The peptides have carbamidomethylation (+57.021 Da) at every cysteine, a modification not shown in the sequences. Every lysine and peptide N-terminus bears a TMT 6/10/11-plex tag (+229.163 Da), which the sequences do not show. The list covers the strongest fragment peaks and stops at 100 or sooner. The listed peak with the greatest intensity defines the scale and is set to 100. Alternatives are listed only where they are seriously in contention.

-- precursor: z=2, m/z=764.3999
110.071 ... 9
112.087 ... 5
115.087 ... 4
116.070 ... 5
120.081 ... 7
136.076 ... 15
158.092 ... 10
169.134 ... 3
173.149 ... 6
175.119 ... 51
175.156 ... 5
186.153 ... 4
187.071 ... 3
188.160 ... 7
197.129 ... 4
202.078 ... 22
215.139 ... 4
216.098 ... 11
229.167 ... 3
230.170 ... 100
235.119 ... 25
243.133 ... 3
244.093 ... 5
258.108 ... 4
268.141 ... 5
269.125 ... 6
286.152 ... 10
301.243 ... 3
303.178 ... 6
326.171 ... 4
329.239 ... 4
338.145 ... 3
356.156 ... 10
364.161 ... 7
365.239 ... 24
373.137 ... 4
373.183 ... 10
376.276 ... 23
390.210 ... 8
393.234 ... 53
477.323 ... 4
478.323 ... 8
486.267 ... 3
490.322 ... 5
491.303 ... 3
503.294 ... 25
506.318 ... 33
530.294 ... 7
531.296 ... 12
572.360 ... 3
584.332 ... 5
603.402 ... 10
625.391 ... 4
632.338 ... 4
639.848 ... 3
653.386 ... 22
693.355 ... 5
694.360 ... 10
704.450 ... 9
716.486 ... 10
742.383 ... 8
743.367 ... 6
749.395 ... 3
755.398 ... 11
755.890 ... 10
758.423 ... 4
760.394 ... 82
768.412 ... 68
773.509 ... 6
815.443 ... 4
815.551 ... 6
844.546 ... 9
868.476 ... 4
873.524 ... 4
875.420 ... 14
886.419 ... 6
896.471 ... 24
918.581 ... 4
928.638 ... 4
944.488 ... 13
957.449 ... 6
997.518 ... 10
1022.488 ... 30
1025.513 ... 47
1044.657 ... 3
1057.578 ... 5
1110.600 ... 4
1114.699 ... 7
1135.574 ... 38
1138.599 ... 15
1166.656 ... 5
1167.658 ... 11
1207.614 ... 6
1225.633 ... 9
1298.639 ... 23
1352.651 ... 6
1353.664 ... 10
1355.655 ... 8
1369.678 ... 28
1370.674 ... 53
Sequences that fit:
1) YLFDQELSQR (prob. 0.99)
PTMs: only the fixed ones
Monoisotopic mass: 1526.7932 Da
Bond coverage: 9 of 9
Order not fixed by the main ion series: none
Ions assigned: 230.170 intact tag | 760.394 y6 | 768.412 b4 | 393.234 b1 | 175.119 y1 | 1025.513 b6 | 1135.574 y9 | 506.318 b2 | 1022.488 y8 | 503.294 y4 | 365.239 a1 | 896.471 b5 | 653.386 b3 | 136.076 immonium Y | 1138.599 b7 | 875.420 y7 | 755.398 parent-18^2+ | 216.098 int SQ | 373.183 y3-17 | 997.518 a6 | 158.092 y1-17 | 286.152 y2-17 | 755.890 parent-17^2+ | 1225.633 b8 | 742.383 y6-18 | 390.210 y3 | 478.323 a2 | 120.081 immonium F | 1207.614 b8-18 | 743.367 y6-17 | 303.178 y2 | 244.093 int DQ | 112.087 immonium R-17 | 868.476 a5 | 632.338 y5 | 373.137 int DQE | 625.391 a3 | 258.108 int QE | 1110.600 a7 | 215.139 int EL-28 | 486.267 y4-17 | 243.133 int EL

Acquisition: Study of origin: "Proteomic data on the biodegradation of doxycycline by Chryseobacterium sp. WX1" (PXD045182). Sampled organism(s): Chryseobacterium sp. P567. The sample: strain: WX1; material: cells; time: 24 h; medium: doxycycline degradation medium. The peptides come from proteins digested with trypsin. Peptides were fragmented with HCD and the spectra were recorded on Orbitrap Exploris 480.